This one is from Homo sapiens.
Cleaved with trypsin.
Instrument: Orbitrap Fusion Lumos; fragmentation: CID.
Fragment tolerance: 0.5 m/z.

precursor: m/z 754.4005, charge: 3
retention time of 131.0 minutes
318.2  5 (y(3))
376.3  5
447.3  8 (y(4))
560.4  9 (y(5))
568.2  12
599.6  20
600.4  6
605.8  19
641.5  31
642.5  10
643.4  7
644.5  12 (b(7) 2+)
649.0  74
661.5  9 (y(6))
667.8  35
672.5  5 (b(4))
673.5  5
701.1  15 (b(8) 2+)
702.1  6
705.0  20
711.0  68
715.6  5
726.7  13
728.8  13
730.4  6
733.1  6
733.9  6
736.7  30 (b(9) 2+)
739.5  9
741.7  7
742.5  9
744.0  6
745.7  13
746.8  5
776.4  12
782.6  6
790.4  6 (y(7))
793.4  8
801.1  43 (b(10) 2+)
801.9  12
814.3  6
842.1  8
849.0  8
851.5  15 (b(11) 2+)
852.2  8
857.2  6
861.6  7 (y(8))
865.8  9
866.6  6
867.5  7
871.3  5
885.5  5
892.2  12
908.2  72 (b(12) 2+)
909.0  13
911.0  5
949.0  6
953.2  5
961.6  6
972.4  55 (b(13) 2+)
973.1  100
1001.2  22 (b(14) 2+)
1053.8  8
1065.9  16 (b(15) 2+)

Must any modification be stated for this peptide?
Affirmative: a TMT 6/10/11-plex tag on the N-terminus and a TMT 6/10/11-plex tag on K7.

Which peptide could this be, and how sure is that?
(+229.16)-QQADEEK(+229.16)LAETLEGEL [99%]

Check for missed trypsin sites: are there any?
Yes, 1; the enzyme did not cut after K7.